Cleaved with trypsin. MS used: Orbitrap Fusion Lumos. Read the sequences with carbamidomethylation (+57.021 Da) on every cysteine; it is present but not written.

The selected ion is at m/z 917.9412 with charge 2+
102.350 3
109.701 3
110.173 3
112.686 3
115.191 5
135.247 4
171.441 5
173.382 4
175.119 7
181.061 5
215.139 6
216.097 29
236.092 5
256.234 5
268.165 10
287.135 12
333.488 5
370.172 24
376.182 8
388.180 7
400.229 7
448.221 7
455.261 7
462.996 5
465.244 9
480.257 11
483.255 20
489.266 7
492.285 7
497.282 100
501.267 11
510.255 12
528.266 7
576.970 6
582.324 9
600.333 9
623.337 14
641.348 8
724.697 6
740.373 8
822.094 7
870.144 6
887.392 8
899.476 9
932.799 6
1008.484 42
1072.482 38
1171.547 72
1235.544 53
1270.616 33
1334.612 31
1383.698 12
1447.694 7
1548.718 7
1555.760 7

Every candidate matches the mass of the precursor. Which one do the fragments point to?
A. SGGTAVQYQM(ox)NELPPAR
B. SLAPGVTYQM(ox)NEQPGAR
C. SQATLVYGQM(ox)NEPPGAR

(C)
Matches among the b and y ions: 1 for A, 2 for B and 14 for C.

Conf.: very high, 99%
Peak identities: y1 = 175.119 | internal TL = 215.139 | b2 = 216.097 | b3 = 287.135 | b4-18 = 370.172 | b4 = 388.180 | y4 = 400.229 | internal VYGQ = 448.221 | y5-17 = 480.257 | b5-18 = 483.255 | y5 = 497.282 | b5 = 501.267 | b6-18 = 582.324 | b6 = 600.333 | y7 = 740.373 | y8 = 887.392 | y10-64 = 1008.484 | y10 = 1072.482 | y11-64 = 1171.547 | y11 = 1235.544 | y12-64 = 1270.616 | y12 = 1334.612 | y13-64 = 1383.698 | y13 = 1447.694